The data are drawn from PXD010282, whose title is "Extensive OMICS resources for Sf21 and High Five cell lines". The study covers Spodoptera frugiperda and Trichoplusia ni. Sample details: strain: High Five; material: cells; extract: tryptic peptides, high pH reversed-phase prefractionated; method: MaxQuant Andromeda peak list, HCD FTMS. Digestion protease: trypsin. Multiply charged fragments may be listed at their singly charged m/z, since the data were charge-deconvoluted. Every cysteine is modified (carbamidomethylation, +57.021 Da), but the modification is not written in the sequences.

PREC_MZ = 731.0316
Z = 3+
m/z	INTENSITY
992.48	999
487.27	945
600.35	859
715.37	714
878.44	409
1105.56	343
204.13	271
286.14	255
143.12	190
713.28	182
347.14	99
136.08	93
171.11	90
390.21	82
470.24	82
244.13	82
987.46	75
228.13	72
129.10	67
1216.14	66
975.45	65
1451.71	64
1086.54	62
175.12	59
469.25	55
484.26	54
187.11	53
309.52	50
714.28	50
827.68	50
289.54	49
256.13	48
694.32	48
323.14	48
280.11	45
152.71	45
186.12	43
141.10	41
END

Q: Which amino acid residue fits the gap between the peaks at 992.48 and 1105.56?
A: Taking the difference yields 113.08, in agreement with leucine or isoleucine (L/I), residue mass 113.08.

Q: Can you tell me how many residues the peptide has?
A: Number of residues: 19.

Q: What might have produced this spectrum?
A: GIDVQQVSCVINYDLPTNR
P(correct): 99%
Close rivals: -

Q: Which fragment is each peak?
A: imm. Y = 136.08 | a2 = 143.12 | b2 = 171.11 | y1 = 175.12 | internal-VS = 187.11 | internal-VQ = 228.13 | y4^2+ = 244.13 | b3 = 286.14 | internal-VSC = 347.14 | y3 = 390.21 | y4-H2O = 469.25 | y4-NH3 = 470.24 | y4 = 487.27 | y5 = 600.35 | y6 = 715.37 | y7 = 878.44 | y8-NH3 = 975.45 | b9 = 987.46 | y8 = 992.48 | y9 = 1105.56 | y12 = 1451.71

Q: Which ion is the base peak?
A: m/z 992.48 corresponds to y8, i.e. the last 8 residues (NYDLPTNR), charge 1+.

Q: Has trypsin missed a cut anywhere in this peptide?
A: No missed sites.